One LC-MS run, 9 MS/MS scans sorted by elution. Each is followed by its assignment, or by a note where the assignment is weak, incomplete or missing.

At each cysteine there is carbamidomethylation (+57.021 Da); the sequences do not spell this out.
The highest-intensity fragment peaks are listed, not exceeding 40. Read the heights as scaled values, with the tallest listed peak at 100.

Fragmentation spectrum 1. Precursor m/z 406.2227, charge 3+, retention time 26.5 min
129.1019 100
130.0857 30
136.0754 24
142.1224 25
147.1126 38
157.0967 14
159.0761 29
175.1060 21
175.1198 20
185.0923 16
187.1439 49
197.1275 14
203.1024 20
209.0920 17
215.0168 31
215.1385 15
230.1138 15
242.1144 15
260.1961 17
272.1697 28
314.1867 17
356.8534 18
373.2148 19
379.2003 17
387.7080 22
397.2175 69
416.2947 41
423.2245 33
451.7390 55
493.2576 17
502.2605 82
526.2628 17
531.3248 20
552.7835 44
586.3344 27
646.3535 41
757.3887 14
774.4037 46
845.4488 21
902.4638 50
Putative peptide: SKVGCVRAPSR
Posterior probability: 0.50
Observed mass: 1215.646 Da
Assigned peaks: 175.1198 y1, 423.2245 y7++, 451.7390 y8++, 586.3344 y5, 845.4488 y7, 902.4638 y8

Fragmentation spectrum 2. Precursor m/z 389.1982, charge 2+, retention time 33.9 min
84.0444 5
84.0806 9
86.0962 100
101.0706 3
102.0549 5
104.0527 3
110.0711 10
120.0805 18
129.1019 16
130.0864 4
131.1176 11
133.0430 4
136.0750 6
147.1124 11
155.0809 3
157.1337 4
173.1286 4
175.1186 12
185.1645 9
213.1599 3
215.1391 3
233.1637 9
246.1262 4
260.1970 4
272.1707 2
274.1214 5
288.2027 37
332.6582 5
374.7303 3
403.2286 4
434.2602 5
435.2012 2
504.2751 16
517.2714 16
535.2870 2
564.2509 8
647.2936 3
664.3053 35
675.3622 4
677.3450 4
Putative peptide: SWTAANK
Posterior probability: 0.65
Observed mass: 776.382 Da
Assigned peaks: 84.0806 K-NH3 immonium, 129.1019 y1-H2O, 130.0864 y1-NH3, 147.1124 y1, 246.1262 a2, 274.1214 b2, 403.2286 y4, 504.2751 y5

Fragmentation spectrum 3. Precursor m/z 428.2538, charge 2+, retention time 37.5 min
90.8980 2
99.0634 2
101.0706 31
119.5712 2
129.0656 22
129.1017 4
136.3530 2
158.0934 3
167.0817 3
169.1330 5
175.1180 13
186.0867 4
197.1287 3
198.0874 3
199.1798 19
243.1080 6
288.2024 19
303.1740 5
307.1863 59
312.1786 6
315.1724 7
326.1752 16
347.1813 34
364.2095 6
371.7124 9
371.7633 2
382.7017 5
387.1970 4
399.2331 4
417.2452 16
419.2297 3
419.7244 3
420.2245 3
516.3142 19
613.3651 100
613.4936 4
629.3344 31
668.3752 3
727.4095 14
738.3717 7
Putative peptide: NKPVELR
Posterior probability: 0.90
Chemical formula: C37H66N12O11
Calculated mass: 854.4974 Da
Precursor mass error: -5.1 ppm
Observed mass: 854.493 Da
Order taken from the database: N1-K2
Assigned peaks: 158.0934 y1-NH3, 169.1330 int. PV-CO, 175.1180 y1, 197.1287 int. PV, 288.2024 y2, 307.1863 y5++, 399.2331 y3-H2O, 417.2452 y3, 516.3142 y4, 613.3651 y5

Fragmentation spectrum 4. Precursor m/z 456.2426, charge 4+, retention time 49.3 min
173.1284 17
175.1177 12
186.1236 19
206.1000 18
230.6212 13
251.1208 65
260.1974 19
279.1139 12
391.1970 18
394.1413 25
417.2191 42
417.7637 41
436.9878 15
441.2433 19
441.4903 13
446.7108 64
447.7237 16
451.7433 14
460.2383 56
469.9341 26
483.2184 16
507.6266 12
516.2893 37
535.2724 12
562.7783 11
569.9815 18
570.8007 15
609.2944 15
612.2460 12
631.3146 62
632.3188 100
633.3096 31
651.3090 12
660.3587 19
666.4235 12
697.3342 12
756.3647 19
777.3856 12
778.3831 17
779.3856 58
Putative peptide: no reliable match
Observed mass: 1820.941 Da
Several fragments fit a peptide of similar m/z: MFDVGGQR (2+, m/z 455.21): 175.1177 y1, 279.1139 b2, 394.1413 b3, 417.2191 y4, 516.2893 y5, 631.3146 y6, 778.3831 y7

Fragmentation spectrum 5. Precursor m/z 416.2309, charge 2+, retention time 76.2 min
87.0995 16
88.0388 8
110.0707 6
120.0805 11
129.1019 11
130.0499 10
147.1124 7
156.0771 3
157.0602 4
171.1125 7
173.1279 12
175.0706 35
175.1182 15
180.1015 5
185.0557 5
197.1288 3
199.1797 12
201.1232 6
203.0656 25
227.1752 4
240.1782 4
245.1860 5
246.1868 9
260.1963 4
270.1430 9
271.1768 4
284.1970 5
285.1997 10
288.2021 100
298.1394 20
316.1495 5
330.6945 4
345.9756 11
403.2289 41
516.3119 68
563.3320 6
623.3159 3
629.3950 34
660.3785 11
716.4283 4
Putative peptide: DSLLDIR
Posterior probability: 0.95
Chemical formula: C35H62N10O13
Calculated mass: 830.4498 Da
Precursor mass error: -3.0 ppm
Observed mass: 830.447 Da
Order taken from the database: none
Assigned peaks: 88.0388 a1, 173.1279 int. SL-CO, 175.0706 a2, 175.1182 y1, 185.0557 b2-H2O, 199.1797 int. LL-CO, 201.1232 int. SL, 203.0656 b2, 227.1752 int. LL, 271.1768 y2-NH3, 288.2021 y2, 298.1394 b3-H2O, 316.1495 b3, 403.2289 y3, 516.3119 y4, 629.3950 y5, 716.4283 y6

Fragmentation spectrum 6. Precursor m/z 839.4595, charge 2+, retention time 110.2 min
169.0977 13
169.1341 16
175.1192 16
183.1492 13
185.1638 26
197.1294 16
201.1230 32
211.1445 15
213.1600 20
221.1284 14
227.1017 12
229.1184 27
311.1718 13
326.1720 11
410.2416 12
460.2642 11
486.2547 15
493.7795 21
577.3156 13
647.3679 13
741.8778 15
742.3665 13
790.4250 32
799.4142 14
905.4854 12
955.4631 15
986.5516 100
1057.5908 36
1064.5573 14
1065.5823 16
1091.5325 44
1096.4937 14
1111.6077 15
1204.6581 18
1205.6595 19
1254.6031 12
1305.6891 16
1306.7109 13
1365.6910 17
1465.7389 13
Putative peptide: unknown
Observed mass: 1676.904 Da
Several fragments fit a peptide of similar m/z: VETGVLKPGMVVTFAPVNVTTEVK (3+, m/z 839.13): 229.1184 b2, 486.2547 b5, 577.3156 y5, 790.4250 y7, 986.5516 y9, 1057.5908 y10, 1204.6581 y11

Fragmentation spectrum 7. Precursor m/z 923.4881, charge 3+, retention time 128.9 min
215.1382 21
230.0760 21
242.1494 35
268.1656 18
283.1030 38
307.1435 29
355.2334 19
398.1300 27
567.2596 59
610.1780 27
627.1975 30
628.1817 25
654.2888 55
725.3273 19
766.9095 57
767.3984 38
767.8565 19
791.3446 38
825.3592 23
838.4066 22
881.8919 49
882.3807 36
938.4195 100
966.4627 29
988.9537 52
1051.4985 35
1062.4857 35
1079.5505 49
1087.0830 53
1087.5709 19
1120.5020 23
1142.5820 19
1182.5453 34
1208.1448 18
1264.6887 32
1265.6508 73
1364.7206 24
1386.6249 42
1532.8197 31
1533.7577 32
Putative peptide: unassigned
Observed mass: 2767.442 Da
Several fragments fit a peptide of similar m/z: EGNDNDFTLNDFGFMIFHSPYCK (3+, m/z 923.39): 307.1435 y2, 567.2596 y4, 654.2888 y5, 938.4195 y7, 1051.4985 y8, 1182.5453 y9, 1386.6249 y11

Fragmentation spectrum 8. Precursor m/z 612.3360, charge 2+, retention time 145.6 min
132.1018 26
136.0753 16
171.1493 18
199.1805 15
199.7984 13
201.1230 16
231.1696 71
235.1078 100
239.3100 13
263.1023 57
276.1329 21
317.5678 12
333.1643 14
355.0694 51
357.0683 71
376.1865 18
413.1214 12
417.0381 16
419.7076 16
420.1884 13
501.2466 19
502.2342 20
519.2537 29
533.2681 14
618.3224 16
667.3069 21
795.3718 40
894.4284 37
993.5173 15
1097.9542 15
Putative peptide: DTMYILKQVL
Posterior probability: 0.25
Observed mass: 1222.657 Da
Assigned peaks: 132.1018 y1, 136.0753 Y immonium, 231.1696 y2, 993.5173 b8

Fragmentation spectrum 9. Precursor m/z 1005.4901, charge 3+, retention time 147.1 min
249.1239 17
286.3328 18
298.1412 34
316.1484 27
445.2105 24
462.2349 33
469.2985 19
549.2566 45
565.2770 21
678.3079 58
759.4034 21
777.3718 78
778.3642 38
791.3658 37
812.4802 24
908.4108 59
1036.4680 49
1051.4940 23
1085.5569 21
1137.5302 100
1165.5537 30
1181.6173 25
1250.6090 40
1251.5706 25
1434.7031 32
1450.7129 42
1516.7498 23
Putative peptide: no peptide assigned
Observed mass: 3013.448 Da

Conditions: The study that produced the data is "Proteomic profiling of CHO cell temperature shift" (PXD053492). The biological source of the sample is Cricetulus griseus. The sample: strain: CHO-K1 (monoclonal antibody producing); material: cells; medium: SFM-II; treatment: temperature shift to 31 °C. Protease used: trypsin. Spectra from Orbitrap Eclipse, fragmentation method HCD.